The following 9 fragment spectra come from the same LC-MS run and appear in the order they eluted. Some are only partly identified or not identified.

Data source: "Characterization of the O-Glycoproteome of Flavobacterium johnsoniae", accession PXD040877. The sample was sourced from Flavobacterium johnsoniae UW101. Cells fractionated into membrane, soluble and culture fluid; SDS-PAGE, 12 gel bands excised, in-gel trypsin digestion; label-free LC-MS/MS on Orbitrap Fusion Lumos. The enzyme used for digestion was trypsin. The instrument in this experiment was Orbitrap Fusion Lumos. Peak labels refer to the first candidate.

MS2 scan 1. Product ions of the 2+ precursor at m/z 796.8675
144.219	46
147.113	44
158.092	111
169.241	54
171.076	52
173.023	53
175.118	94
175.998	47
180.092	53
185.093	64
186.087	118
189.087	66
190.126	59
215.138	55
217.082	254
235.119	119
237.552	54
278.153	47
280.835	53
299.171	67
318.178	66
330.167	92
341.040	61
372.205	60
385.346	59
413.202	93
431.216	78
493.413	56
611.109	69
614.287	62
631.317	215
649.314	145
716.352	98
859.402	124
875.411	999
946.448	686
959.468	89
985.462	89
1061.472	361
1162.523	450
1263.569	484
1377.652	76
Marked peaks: 175.118 (y1), 318.178 (y2), 649.314 (y5), 875.411 (y7), 946.448 (y8), 1061.472 (y9), 1162.523 (y10), 1263.569 (y11), 217.082 (b2), 330.167 (b3), 431.216 (b4), 158.092 (y1-NH3), 413.202 (b4-H2O), 189.087 (a2), 215.138 (int(IT))
Proposed sequence: TDITTDAPETTEE[Methyl]R
Chance of being right: 0.85
Not ruled out: TDITTDAPETTE[Methyl]ER (0.05)
The site of the modification is ambiguous.
Monoisotopic mass: 1591.7213 Da | Protein's organism: Flavobacterium johnsoniae | Order not shown by the fragments: T1-D2, P8-E9, T10-E12

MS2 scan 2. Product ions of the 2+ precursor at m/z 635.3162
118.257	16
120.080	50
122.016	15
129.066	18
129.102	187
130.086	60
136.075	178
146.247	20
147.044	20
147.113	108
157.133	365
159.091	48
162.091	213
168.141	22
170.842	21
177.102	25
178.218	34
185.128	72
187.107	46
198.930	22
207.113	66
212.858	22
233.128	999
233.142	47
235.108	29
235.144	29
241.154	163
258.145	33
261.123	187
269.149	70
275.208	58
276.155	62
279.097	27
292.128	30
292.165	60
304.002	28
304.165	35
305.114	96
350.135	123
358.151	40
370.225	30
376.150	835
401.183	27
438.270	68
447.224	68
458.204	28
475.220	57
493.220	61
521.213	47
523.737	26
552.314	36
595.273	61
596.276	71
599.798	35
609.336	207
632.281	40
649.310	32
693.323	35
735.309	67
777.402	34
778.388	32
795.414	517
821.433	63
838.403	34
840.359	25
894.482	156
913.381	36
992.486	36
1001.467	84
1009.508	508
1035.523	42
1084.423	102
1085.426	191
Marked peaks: 147.113 (y1), 275.208 (y2), 438.270 (y3), 552.314 (y4), 609.336 (y5), 795.414 (y6), 894.482 (y7), 1009.508 (y8), 261.123 (b2), 376.150 (b3), 475.220 (b4), 129.102 (y1-H2O), 130.086 (y1-NH3), 778.388 (y6-NH3), 992.486 (y8-NH3), 233.128 (a2), 447.224 (a4), 279.097 (int(YD)), 292.165 (int(YK)), 358.151 (int(WGN)), 401.183 (int(DVW)), 458.204 (int(DVWG)), 521.213 (int(WGNY)), 136.075 (imm Y), 159.091 (imm W)
Proposed sequence: [Delta:H(2)C(2)]-AYDVWGNYKK
Chance of being right: 0.50
Not ruled out: something unlisted (0.50)

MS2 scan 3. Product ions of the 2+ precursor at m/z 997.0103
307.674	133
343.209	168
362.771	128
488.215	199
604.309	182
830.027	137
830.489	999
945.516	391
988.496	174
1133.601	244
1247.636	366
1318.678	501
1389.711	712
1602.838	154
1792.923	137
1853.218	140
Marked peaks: 343.209 (y3), 830.489 (y8), 945.516 (y9), 1133.601 (y11), 1247.636 (y12), 1318.678 (y13), 1389.711 (y14), 1602.838 (y16), 604.309 (b5), 488.215 (b4-NH3), 988.496 (parent-NH3 2+)
Proposed sequence: KFDNVAANSTN[Deamidated]GLFVAAPR
Chance of being right: 0.90
Not ruled out: none in contention
Monoisotopic mass: 1992.0065 Da | Protein's organism: Flavobacterium johnsoniae | Order not shown by the fragments: K1-D3, N4-V5, S9-T10, G12-A16, A17-R19

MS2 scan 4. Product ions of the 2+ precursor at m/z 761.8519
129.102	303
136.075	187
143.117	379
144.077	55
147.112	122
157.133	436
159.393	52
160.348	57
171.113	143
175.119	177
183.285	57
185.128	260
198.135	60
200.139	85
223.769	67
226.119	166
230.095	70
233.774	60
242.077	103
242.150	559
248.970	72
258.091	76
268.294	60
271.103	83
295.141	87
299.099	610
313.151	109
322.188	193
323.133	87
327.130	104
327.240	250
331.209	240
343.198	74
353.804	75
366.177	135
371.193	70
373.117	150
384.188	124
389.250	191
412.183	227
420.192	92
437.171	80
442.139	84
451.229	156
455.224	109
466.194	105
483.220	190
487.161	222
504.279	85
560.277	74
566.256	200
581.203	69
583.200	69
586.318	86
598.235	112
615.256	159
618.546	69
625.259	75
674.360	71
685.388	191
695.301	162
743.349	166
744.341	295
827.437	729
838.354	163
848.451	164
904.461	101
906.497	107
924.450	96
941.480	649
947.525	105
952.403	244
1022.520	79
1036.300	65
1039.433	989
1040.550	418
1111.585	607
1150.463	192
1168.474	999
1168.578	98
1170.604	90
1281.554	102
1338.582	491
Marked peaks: 175.119 (y1), 322.188 (y2), 451.229 (y3), 566.256 (y4), 695.301 (y5), 838.354 (y6), 952.403 (y7), 1039.433 (y8), 1168.474 (y9), 1281.554 (y10), 1338.582 (y11), 185.128 (b2), 242.150 (b3), 1150.463 (y9-H2O), 157.133 (a2)
Proposed sequence: ALGIESNE[Methyl]EDEFR
Chance of being right: 0.85
Not ruled out: something unlisted (0.15)
Monoisotopic mass: 1521.6947 Da | Protein's organism: Flavobacterium johnsoniae | Order not shown by the fragments: A1-L2

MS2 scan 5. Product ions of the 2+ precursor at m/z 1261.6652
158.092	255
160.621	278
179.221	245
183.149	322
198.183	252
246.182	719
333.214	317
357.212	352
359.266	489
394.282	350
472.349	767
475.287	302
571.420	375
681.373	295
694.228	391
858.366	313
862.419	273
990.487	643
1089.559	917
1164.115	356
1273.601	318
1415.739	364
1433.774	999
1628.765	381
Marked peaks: 246.182 (y2), 359.266 (y3), 472.349 (y4), 571.420 (y5), 1433.774 (y13), 357.212 (b3), 990.487 (b8), 1089.559 (b9), 1273.601 (b11-NH3)
Proposed sequence: KVENTE[Methyl]FQVSNFQSGNQVLIVK
Chance of being right: 0.30
Not ruled out: KVE[Methyl]NTEFQVSNFQSGNQVLIVK (0.10); something unlisted (0.60)
The site of the modification is ambiguous.

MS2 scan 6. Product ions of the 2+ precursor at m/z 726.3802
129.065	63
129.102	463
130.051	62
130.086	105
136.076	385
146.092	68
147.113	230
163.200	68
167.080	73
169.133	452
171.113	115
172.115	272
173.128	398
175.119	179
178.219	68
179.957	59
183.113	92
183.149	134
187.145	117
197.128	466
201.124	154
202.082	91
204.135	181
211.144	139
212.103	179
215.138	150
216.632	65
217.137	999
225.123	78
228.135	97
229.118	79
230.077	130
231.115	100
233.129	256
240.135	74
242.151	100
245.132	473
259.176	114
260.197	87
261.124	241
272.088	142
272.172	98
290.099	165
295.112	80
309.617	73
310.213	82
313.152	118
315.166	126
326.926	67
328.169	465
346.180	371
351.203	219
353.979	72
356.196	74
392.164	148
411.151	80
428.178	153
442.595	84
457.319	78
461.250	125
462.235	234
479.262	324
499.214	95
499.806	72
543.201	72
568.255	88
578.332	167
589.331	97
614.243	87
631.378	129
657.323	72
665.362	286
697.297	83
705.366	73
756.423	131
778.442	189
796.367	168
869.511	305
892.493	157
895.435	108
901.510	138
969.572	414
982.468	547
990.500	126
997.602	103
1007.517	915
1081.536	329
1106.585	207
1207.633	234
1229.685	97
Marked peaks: 147.113 (y1), 204.135 (y2), 351.203 (y3), 479.262 (y4), 578.332 (y5), 665.362 (y6), 778.442 (y7), 892.493 (y8), 1007.517 (y9), 1106.585 (y10), 1207.633 (y11), 245.132 (b2), 346.180 (b3), 129.102 (y1-H2O), 130.086 (y1-NH3), 461.250 (y4-H2O), 462.235 (y4-NH3), 328.169 (b3-H2O), 217.137 (a2), 315.166 (int(NLS))
Proposed sequence: MLTVN[Deamidated]NLSVQFGK
Chance of being right: 0.90
Not ruled out: MLTVNN[Deamidated]LSVQFGK (0.05)
The site of the modification is ambiguous.
Monoisotopic mass: 1450.7490 Da | Protein's organism: Flavobacterium johnsoniae | Order not shown by the fragments: M1-L2

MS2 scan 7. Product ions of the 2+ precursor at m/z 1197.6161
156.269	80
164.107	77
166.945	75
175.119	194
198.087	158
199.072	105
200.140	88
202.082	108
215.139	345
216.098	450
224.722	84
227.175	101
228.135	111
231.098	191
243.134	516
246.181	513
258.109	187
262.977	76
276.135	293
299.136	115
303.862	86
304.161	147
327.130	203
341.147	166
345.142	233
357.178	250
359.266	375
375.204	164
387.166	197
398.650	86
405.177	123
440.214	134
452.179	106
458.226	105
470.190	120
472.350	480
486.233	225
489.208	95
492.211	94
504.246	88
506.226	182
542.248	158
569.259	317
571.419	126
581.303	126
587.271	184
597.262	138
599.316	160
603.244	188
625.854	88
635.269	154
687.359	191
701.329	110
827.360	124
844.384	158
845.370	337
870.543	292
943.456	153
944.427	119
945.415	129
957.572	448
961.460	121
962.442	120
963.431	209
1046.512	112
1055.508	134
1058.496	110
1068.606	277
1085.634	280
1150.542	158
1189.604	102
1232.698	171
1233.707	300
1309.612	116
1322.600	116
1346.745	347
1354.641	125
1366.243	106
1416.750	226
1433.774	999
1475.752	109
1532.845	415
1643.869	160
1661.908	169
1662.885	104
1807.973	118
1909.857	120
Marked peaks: 246.181 (y2), 359.266 (y3), 472.350 (y4), 571.419 (y5), 870.543 (y8), 957.572 (y9), 1085.634 (y10), 1232.698 (y11), 1346.745 (y12), 1433.774 (y13), 1532.845 (y14), 1807.973 (y16), 243.134 (b2), 357.178 (b3), 458.226 (b4), 587.271 (b5), 961.460 (b8), 1309.612 (b11), 1068.606 (y10-NH3), 1416.750 (y13-NH3), 1643.869 (y15-NH3), 440.214 (b4-H2O), 569.259 (b5-H2O), 844.384 (b7-H2O), 845.370 (b7-NH3), 943.456 (b8-H2O), 215.139 (a2), 198.087 (int(NT-H2O)), 200.140 (int(QV-CO)), 202.082 (int(SN)), 216.098 (int(NT)), 227.175 (int(LI)), 228.135 (int(QV)), 231.098 (int(TE)), 258.109 (int(E[Methyl]N)), 276.135 (int(FQ)), 327.130 (int(NTE-H2O)), 345.142 (int(NTE)), 375.204 (int(FQV)), 387.166 (int(QSGN)), 405.177 (int(EFQ)), 492.211 (int(NTEF)), 504.246 (int(EFQV)), 506.226 (int(TEFQ))
Proposed sequence: VE[Methyl]NTEFQVSNFQSGNQVLIVK
Chance of being right: 0.90
Not ruled out: none in contention
Monoisotopic mass: 2393.2227 Da | Protein's organism: Flavobacterium johnsoniae | Order not shown by the fragments: V1-E2, F6-Q7, G14-Q16, V20-K21

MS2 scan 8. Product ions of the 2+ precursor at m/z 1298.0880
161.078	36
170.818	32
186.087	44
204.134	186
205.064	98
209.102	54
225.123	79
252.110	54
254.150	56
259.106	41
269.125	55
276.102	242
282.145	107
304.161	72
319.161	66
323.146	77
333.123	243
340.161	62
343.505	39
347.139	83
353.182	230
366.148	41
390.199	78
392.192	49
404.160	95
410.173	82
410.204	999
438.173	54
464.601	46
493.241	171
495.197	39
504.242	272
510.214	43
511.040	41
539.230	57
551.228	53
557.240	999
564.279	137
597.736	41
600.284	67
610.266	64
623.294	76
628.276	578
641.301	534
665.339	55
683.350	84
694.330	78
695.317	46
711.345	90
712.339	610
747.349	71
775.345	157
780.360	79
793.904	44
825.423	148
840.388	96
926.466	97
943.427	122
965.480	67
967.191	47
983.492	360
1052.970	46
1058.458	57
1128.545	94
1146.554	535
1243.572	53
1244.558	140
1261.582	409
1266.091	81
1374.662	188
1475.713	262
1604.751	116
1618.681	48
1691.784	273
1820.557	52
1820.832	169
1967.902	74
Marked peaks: 204.134 (y2), 319.161 (y3), 390.199 (y4), 504.242 (y5), 641.301 (y6), 712.339 (y7), 825.423 (y8), 926.466 (y9), 983.492 (y10), 1146.554 (y11), 1261.582 (y12), 1374.662 (y13), 1475.713 (y14), 1604.751 (y15), 1691.784 (y16), 1820.832 (y17), 1967.902 (y18), 225.123 (b2), 282.145 (b3), 353.182 (b4), 410.204 (b5), 557.240 (b6), 628.276 (b7), 775.345 (b8), 623.294 (y6-H2O), 694.330 (y7-H2O), 695.317 (y7-NH3), 965.480 (y10-H2O), 1128.545 (y11-H2O), 1243.572 (y12-H2O), 1244.558 (y12-NH3), 392.192 (b5-H2O), 493.241 (b6-CH4SO), 539.230 (b6-H2O), 564.279 (b7-CH4SO), 610.266 (b7-H2O), 711.345 (b8-CH4SO), 840.388 (b9-CH4SO), 254.150 (a3), 600.284 (a7), 747.349 (a8), 1266.091 (parent-CH4SO 2+), 186.087 (int(NA)), 205.064 (int(GM[Oxidation])), 209.102 (int(AH)), 252.110 (int(HN)), 276.102 (int(AGM[Oxidation])), 323.146 (int(AHN)), 333.123 (int(GAGM[Oxidation])), 347.139 (int(AGM[Oxidation]A)), 366.148 (int(M[Oxidation]AF)), 438.173 (int(HNAD))
Proposed sequence: IE[Dehydrated]GAGM[Oxidation]AFESETIDYGTIAHNADGK
Chance of being right: 0.85
Not ruled out: something unlisted (0.15)
Monoisotopic mass: 2594.1595 Da | Protein's organism: Flavobacterium johnsoniae | Order not shown by the fragments: I1-E2, G24-K25

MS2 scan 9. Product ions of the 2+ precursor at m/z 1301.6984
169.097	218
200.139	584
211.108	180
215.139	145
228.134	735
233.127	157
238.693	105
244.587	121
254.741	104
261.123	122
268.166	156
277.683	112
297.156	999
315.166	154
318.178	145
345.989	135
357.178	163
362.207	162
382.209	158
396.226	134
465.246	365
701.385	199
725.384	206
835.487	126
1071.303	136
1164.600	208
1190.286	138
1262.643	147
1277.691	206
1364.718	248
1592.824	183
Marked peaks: 318.178 (y3), 465.246 (y4), 1164.600 (y11), 1277.691 (y12), 1364.718 (y13), 1592.824 (y15), 228.134 (b2), 315.166 (b3), 211.108 (b2-NH3), 297.156 (b3-H2O), 396.226 (b4-H2O), 200.139 (a2), 169.097 (int(PA)), 215.139 (int(TL)), 268.166 (int(VPA)), 382.209 (int(PAVN))
Proposed sequence: NISVPAVNTLEVSLVTQNSAVFNGK picked at isotope +1
Chance of being right: 0.90
Not ruled out: none in contention
Monoisotopic mass: 2600.3810 Da | Protein's organism: Flavobacterium johnsoniae | Order not shown by the fragments: N1-I2, V4-L10, E11-V12, V15-V21, N23-K25